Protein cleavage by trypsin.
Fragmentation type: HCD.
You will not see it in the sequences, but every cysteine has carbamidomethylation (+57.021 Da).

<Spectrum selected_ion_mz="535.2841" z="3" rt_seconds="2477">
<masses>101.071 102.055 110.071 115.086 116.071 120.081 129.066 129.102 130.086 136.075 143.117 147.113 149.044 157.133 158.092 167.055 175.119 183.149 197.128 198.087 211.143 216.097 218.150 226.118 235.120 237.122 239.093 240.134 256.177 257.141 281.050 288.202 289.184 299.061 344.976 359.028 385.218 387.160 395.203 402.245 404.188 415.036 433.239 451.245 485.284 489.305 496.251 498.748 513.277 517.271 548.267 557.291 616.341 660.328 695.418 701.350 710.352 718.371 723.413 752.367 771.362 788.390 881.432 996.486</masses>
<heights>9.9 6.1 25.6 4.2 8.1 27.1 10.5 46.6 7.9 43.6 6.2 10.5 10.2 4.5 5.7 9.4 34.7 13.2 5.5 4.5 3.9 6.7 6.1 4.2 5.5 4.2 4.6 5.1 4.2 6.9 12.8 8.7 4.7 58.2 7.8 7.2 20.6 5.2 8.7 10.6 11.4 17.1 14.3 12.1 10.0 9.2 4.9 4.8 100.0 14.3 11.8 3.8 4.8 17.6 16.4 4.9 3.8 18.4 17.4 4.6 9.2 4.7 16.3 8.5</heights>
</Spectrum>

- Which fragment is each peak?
  147.113 y1 +K; 218.150 y2 +A; 289.184 y3 +A; 433.239 y5 +GS; 548.267 y6 +D; 718.371 y8 +GL; 881.432 y9 +Y; 256.177 b2 +RV; 385.218 b3 +E; 513.277 b4 +Q; 257.141 b4(2+); 723.413 b6 +PL; 129.102 y1-H2O; 130.086 y1-NH3; 701.350 y8-NH3; 120.081 b2-NH3(2+); 496.251 b4-NH3; 485.284 a4; 695.418 a6; 198.087 GSA-H2O internal; 216.097 GSA internal; 101.071 Imm-Q; 102.055 Imm-E; 136.075 Imm-Y

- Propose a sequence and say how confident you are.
  RVEQPLYGLDGSAAK 99%

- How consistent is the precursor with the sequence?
  Compared with the calculated m/z (535.2861), the error amounts to -3.8 ppm.